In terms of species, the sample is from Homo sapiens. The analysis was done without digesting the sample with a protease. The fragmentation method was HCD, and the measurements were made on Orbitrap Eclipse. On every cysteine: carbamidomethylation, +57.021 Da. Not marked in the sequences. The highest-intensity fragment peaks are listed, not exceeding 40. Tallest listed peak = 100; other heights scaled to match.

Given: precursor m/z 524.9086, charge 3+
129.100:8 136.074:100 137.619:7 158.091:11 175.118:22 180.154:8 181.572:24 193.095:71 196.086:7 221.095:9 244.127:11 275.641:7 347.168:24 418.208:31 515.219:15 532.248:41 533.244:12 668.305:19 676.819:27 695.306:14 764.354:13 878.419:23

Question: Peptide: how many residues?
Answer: Residue count: 14.

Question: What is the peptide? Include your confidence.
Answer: GYNTRATNYNAGDR (secure, 99%)

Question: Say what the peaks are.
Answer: 136.074 -> Imm-Y | 158.091 -> y_1-NH3 | 175.118 -> y_1 | 193.095 -> a_2 | 221.095 -> b_2 | 347.168 -> y_3 | 418.208 -> y_4 | 515.219 -> y_5-NH3 | 532.248 -> y_5 | 668.305 -> y_12-NH3 2+ | 676.819 -> y_12 2+ | 695.306 -> y_6 | 764.354 -> b_7 | 878.419 -> b_8